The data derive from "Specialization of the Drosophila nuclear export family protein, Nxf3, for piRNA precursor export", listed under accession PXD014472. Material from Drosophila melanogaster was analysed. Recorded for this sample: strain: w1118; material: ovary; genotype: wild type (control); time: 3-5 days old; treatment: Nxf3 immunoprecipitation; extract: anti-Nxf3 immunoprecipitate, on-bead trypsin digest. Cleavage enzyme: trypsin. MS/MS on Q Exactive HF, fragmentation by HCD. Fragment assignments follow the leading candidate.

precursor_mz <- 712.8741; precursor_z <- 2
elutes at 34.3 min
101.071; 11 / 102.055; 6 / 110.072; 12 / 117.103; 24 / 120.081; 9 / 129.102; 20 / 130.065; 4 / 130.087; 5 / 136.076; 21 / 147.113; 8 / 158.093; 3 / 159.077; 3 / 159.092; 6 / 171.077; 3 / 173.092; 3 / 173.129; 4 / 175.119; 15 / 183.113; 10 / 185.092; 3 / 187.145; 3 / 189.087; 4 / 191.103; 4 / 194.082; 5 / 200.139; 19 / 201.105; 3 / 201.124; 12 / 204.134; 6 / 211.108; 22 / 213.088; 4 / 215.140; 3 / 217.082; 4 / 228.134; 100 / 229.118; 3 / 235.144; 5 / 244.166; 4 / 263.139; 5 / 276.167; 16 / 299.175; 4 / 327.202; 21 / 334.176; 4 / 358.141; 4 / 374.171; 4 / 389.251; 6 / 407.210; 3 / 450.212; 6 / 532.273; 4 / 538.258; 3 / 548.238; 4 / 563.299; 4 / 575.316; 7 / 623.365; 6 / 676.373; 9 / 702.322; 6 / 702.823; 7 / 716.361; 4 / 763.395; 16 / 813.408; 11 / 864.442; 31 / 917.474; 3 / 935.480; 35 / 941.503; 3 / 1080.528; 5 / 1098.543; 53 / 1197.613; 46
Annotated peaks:
175.12 y1+ +R
276.17 y2+ +T
389.25 y3+ +L
575.32 y5+ +GE
763.40 y7+ +ST
864.44 y8+ +T
935.48 y9+ +A
1098.54 y10+ +Y
1197.61 y11+ +V
228.13 b2+ +VQ
327.20 b3+ +V
158.09 y1-NH3+
917.47 y9-H2O+
1080.53 y10-H2O+
211.11 b2-NH3+
200.14 a2+
159.08 int TG
171.08 int TS-H2O
173.09 int AT
187.15 int LT-CO
189.09 int TS
215.14 int LT
235.14 int VY-CO
263.14 int VY
334.18 int VYA
101.07 Imm-Q
102.06 Imm-E
136.08 Imm-Y
Plausible peptides:
1) VQVYATSTGELTR	99%
Mods: none
Protein: LD30416p (l(2)05287, Q95RG7)
Position in protein: 41-53